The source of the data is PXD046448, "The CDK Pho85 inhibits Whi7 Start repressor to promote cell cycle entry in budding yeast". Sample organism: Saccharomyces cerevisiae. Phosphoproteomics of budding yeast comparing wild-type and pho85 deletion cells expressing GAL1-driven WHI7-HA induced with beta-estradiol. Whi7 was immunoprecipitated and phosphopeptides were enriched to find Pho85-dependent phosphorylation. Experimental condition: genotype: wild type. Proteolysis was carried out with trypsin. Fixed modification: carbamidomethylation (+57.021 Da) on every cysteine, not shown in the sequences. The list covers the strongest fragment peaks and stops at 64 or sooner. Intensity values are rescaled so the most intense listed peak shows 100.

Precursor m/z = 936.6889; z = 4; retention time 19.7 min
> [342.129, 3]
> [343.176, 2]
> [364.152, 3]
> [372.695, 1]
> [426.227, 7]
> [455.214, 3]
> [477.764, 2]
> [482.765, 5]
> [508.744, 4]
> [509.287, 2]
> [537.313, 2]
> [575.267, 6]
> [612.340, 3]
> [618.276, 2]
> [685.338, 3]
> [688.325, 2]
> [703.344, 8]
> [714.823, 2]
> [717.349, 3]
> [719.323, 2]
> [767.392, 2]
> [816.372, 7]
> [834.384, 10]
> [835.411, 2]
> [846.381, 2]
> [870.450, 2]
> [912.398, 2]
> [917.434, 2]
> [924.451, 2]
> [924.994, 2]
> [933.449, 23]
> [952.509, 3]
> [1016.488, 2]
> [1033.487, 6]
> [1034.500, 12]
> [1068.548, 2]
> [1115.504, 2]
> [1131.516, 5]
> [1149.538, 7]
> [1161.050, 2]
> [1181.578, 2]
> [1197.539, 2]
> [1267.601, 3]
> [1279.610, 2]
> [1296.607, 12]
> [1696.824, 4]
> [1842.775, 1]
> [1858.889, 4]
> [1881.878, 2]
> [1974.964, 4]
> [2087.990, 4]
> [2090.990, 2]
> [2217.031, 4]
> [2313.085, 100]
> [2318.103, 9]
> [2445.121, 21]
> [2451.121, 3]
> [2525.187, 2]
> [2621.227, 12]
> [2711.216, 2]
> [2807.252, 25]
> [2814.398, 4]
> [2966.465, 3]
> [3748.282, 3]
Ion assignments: none
Sequence: no reliable match